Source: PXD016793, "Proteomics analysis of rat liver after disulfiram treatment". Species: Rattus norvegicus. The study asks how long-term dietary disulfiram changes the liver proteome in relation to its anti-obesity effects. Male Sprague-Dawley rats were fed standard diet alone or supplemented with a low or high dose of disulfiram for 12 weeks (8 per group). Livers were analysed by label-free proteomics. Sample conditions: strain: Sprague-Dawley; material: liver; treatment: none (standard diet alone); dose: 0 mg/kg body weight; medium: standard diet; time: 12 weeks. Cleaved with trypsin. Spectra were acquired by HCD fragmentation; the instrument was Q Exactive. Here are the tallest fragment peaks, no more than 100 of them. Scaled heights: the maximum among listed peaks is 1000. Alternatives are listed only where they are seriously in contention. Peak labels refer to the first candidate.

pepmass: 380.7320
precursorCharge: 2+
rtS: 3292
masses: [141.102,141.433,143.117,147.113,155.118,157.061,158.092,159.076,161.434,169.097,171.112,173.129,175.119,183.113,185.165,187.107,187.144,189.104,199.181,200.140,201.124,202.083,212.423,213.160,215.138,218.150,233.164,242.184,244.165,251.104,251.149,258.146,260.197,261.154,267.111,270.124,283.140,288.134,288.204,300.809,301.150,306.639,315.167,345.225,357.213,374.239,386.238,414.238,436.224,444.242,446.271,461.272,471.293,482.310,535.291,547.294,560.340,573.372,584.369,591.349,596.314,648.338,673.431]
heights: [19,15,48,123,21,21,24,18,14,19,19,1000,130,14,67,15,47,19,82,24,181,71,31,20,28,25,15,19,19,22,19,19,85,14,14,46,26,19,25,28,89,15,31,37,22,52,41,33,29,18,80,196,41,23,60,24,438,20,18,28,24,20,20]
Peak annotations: y1 +K at 147.113, y2 +L at 260.197, y3 +N at 374.239, y4 +S at 461.272, y5 +V at 560.340, y6 +L at 673.431, b2 +SL at 201.124, y3-NH3 at 357.213, y4-NH3 at 444.242, b2-H2O at 183.113, a2 at 173.129, int(VS-H2O) at 169.097, int(LV-CO) at 185.165, int(VS) at 187.107, int(SN) at 202.083, int(LV) at 213.160, int(VSN-H2O) at 283.140, int(VSN) at 301.150, int(SNL) at 315.167
Candidate: SLVSNLK
Chance of being right: 98%
Modifications: none
Formula: C33H61N9O11
Share of listed intensity explained: 65%
Bonds covered: 6 of 6
Protein's organism: Rattus norvegicus
Neutral mass: 759.449 Da
Stretches of unproven order: none